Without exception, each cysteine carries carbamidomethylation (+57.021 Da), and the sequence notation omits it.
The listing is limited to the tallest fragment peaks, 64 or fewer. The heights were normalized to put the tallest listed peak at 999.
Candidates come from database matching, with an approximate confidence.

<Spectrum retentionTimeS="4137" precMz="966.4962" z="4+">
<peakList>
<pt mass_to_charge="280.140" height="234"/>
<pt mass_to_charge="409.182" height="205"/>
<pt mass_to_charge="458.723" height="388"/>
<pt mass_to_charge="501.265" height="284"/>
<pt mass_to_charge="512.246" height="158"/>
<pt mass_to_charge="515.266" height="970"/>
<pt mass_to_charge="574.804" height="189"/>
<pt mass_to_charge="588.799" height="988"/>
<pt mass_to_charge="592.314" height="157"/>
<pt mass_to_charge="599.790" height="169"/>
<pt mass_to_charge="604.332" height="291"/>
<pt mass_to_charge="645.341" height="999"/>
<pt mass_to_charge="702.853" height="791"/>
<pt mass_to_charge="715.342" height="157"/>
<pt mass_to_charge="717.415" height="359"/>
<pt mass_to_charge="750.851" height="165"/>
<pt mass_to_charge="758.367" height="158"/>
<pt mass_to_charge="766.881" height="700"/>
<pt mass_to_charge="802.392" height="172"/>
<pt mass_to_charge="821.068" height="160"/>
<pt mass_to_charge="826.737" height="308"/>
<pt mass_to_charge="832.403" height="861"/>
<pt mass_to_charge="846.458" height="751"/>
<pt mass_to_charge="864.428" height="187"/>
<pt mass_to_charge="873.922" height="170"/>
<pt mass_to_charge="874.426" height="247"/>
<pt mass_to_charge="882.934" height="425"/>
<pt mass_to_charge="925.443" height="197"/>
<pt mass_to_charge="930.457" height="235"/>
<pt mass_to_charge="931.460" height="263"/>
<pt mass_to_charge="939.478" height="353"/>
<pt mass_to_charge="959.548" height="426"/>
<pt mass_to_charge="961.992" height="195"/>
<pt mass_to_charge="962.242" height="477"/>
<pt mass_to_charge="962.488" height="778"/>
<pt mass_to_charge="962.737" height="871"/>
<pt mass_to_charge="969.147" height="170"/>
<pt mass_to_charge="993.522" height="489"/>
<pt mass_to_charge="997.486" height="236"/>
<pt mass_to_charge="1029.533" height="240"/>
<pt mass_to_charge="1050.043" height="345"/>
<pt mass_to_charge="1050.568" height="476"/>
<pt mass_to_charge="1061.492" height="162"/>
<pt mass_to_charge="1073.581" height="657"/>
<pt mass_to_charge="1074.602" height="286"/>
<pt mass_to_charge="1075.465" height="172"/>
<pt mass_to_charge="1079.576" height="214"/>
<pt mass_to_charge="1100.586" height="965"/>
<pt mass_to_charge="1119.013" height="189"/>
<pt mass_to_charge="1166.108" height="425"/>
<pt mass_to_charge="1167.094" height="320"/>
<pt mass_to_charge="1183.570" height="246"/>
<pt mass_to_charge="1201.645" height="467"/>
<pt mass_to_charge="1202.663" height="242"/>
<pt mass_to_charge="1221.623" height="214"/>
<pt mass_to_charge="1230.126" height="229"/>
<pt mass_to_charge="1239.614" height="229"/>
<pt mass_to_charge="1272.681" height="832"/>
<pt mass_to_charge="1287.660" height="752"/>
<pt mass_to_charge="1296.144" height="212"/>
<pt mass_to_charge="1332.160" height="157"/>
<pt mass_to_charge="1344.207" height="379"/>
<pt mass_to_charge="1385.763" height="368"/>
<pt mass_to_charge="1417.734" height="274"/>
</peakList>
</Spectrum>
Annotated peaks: 280.140 = b3; 409.182 = b4; 458.723 = b8^2+; 515.266 = b9^2+; 588.799 = b10^2+; 592.314 = y10-H2O^2+; 604.332 = y5; 645.341 = b11^2+; 702.853 = b12^2+; 717.415 = y6; 758.367 = b13-NH3^2+; 766.881 = b13^2+; 802.392 = b7; 826.737 = b21^3+; 832.403 = b14^2+; 846.458 = y7; 864.428 = b22^3+; 873.922 = b15-H2O^2+; 874.426 = b15-NH3^2+; 882.934 = b15^2+; 930.457 = b16-H2O^2+; 939.478 = b16^2+; 959.548 = y8; 961.992 = parent-H2O^4+; 962.242 = parent-NH3^4+; 962.488 = parent-NH3^4+ iso1; 962.737 = parent-NH3^4+ iso2; 993.522 = y17^2+; 1029.533 = b9; 1061.492 = b18^2+; 1073.581 = y9; 1100.586 = y19^2+; 1119.013 = b19^2+; 1166.108 = y20^2+; 1201.645 = y10; 1221.623 = y21-NH3^2+; 1230.126 = y21^2+; 1239.614 = b21^2+; 1272.681 = y11; 1287.660 = y22^2+; 1296.144 = b22^2+; 1344.207 = y23^2+; 1385.763 = y12; 1417.734 = y24^2+
Likeliest peptide: AAHEKQHNIFLDQMTIDEDKLIAQNLELNETIK [0.99]
Formula: C168H272N46O56S
Calculated monoisotopic mass: 3861.9571 Da
Matched intensity: 81%
Protein match: Kinesin-like protein KIF11 (KIF11, P52732)
Location: 871-903
Taxon: Homo sapiens
Residues the ladder does not order: A1-H3, K5-H7, D17-E18, K20-L21, N29-K33

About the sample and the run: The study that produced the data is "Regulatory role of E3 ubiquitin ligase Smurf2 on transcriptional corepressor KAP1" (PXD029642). The sample was sourced from Homo sapiens. Sample details: strain: HEK293T; material: cells; genotype: FLAG-KAP1 overexpression. Protein cleavage by trypsin. Run on Q Exactive, fragmented with HCD.